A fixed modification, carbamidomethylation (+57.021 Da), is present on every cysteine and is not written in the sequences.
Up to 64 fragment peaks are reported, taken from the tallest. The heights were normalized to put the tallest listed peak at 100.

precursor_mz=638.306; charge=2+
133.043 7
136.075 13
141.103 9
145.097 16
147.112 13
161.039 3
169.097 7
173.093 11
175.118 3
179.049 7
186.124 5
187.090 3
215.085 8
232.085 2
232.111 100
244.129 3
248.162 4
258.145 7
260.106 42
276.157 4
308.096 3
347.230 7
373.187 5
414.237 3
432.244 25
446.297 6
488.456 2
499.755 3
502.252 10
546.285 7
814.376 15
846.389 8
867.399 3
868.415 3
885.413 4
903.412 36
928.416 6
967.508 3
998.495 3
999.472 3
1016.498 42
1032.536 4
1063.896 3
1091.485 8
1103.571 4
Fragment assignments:
147.112 y1
248.162 y2
432.244 y4
546.285 y5
846.389 y8
903.412 y9
1016.498 y10
260.106 b2
373.187 b3
414.237 y4-H2O
998.495 y10-H2O
999.472 y10-NH3
133.043 a1
232.111 a2
First choice: CVLGGNENPSTK
Confidence: 99%
Elemental formula: C51H86N16O20S
Share of listed intensity explained: 62%
Backbone bonds with an ion: 7 of 11
Measured neutral mass: 1274.597 Da
Termini: one end was not made by the enzyme

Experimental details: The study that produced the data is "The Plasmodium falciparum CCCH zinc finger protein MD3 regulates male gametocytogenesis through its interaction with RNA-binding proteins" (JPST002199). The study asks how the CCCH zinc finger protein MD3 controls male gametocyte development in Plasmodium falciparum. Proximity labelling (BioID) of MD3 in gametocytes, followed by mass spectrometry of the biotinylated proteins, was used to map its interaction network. Experimental condition: organism: Plasmodium falciparum. The proteins were cleaved with trypsin. Fragmentation used: HCD.